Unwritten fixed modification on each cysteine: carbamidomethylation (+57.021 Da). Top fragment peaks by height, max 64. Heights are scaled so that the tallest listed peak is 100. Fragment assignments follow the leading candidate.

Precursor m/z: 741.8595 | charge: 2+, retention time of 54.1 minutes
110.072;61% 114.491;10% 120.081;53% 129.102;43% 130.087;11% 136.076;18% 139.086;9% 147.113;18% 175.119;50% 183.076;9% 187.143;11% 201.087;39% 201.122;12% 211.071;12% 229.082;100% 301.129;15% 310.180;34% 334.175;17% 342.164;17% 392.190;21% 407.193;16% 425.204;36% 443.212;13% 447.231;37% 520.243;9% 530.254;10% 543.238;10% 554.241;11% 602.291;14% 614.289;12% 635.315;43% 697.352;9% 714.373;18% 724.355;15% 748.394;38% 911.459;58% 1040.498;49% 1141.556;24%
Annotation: 147.11 (y1 +K), 310.18 (y2 +Y), 447.23 (y3 +H), 635.32 (y5 +ST), 748.39 (y6 +L), 911.46 (y7 +Y), 1040.50 (y8 +E), 1141.56 (y9 +T), 229.08 (b2 +(ac)-AD), 342.16 (b3 +L), 443.21 (b4 +T), 129.10 (y1-H2O), 130.09 (y1-NH3), 211.07 (b2-H2O), 425.20 (b4-H2O), 554.24 (b5-H2O), 201.09 (a2), 201.12 (int LS), 301.13 (int HY), 110.07 (imm(H)), 136.08 (imm(Y))
Possible sequences:
1. (ac)-ADLTEYLSTHYK, probability 85%
2. another sequence or form, probability 15%
Modified residues: acetylation on the N-terminus; Chemical formula: C67H99N15O23; Monoisotopic mass: 1481.7038 Da; Precursor mass error: +0.4 ppm; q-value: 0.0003; From protein: Cytochrome b-c1 complex subunit 1, mitochondrial (UQCRC1, P31930); Protein positions: 214-225; Taxon: Homo sapiens

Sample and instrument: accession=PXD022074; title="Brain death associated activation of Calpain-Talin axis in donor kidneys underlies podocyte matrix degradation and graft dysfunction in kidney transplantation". Organism of origin: Homo sapiens. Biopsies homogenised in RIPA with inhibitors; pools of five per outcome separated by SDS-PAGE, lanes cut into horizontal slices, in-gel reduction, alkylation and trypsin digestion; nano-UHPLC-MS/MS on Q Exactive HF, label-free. Sample conditions: run type: fraction series; material: kidney cortex biopsy, pooled; fraction: gel slice 14. Protease: trypsin. Spectra from Q Exactive HF.